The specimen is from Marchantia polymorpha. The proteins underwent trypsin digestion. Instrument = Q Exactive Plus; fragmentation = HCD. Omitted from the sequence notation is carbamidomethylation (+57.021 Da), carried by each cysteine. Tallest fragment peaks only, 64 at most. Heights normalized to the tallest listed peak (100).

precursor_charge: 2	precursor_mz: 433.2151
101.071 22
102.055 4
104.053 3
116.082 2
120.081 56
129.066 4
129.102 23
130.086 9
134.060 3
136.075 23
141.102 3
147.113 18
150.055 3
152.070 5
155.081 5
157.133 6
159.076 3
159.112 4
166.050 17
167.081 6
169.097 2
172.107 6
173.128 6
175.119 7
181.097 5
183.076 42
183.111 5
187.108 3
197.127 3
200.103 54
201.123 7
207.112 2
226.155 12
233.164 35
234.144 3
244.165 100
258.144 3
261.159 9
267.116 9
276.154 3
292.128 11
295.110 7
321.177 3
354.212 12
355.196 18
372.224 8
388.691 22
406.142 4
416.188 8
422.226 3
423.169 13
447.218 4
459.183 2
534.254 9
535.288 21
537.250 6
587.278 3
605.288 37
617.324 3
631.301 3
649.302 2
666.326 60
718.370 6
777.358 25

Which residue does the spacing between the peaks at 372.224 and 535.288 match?
It works out to 163.064, which fits tyrosine (Y) (residue mass 163.063).

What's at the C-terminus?
Lysine, K.

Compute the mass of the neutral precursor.
Result 864.416 Da; calc: (m/z − 1.00728) × 2.

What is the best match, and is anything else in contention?
* AQMYQPK	99%

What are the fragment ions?
imm. Q (101.07), imm. M (104.05), y1-H2O (129.10), y1-NH3 (130.09), imm. Y (136.08), y1 (147.11), a2 (172.11), b2-NH3 (183.08), b2 (200.10), y2-H2O (226.16), y2 (244.17), internal MY-CO (267.12), internal YQ (292.13), internal MY (295.11), y3-H2O (354.21), y3-NH3 (355.20), y3 (372.22), internal QMY (423.17), y4 (535.29), y5-NH3 (649.30), y5 (666.33), y6-NH3 (777.36)

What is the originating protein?
Malic enzyme (Mp_7g17310, A0AAF6C0Q8), residues 491 to 497 (shared; other genes: 1).

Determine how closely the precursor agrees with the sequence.
theoretical_mz=433.2155; error=-0.8 ppm.

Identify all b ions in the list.
b2.

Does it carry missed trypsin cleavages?
The peptide contains none.